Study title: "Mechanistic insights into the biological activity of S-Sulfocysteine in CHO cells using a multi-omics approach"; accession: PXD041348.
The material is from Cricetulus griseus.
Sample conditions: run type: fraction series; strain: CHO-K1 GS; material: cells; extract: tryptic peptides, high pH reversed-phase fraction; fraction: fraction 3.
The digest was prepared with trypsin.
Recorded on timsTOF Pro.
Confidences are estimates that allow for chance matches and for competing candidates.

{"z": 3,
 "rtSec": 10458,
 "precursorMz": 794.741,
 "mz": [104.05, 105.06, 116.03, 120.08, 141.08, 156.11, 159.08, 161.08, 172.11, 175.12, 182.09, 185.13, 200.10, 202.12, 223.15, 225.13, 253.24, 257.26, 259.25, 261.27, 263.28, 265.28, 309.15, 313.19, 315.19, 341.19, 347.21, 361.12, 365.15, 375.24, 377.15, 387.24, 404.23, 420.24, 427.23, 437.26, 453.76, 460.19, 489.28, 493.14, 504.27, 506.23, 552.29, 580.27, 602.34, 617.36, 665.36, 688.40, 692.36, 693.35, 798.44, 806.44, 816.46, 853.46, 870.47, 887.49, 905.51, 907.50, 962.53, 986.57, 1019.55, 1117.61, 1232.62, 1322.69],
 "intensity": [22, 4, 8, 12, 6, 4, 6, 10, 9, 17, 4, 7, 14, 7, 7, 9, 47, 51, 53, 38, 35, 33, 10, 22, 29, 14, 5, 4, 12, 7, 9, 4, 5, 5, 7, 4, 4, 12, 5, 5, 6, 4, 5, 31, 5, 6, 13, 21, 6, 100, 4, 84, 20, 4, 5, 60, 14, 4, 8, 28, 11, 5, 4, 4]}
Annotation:
y1 175.12
y5 617.36
y6 688.40
y7 816.46
y8 887.49
y9 986.57
y10 1117.61
y11 1232.62
b1 420.24
b2 580.27
b3 693.35
b4 806.44
b5 905.51
b6 962.53
b7 1019.55
y7-H2O 798.44
y8-NH3 870.47
a3 665.36
internal AQ-CO 172.11
internal AQ 200.10
internal QAL 313.19
imm(M) 104.05
Putative peptide: (tmtpro)-DC(cam)IIVGGMDMVAQALELSR
Match probability: 99%
Chemical formula: C94[13C]7H173N25[15N]2O32S3
Calculated mass: 2381.2078 Da
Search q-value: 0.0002